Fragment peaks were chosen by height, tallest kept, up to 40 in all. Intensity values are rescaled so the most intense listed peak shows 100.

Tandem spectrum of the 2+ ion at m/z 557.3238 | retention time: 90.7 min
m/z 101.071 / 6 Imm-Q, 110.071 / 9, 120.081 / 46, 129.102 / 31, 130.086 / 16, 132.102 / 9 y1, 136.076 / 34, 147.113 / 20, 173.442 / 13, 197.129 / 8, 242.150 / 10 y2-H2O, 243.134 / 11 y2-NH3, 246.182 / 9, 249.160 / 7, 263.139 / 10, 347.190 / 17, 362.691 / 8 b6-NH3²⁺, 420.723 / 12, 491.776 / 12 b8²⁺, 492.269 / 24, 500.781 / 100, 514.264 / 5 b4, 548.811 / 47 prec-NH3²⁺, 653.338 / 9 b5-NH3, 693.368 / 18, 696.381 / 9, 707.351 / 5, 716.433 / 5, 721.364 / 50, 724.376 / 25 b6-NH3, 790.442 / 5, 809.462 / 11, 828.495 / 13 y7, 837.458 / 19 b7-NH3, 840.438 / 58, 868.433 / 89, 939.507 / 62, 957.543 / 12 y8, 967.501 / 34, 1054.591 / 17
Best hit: REVERALQL
ID confidence: 0.99
Modified residues: none; Molecular formula: C47H84N16O15; Theoretical neutral mass: 1112.6302 Da; Precursor mass error: +2.5 ppm; Matched intensity: 21%; Backbone bonds with an ion: 4 of 8; Organism: Homo sapiens; Order taken from the database: V3-E4, R5-Q8

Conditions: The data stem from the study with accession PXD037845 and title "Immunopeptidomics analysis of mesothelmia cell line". Origin (species): Homo sapiens. The peptides went into the measurement without being digested by a protease. Instrument for these spectra: Orbitrap Fusion.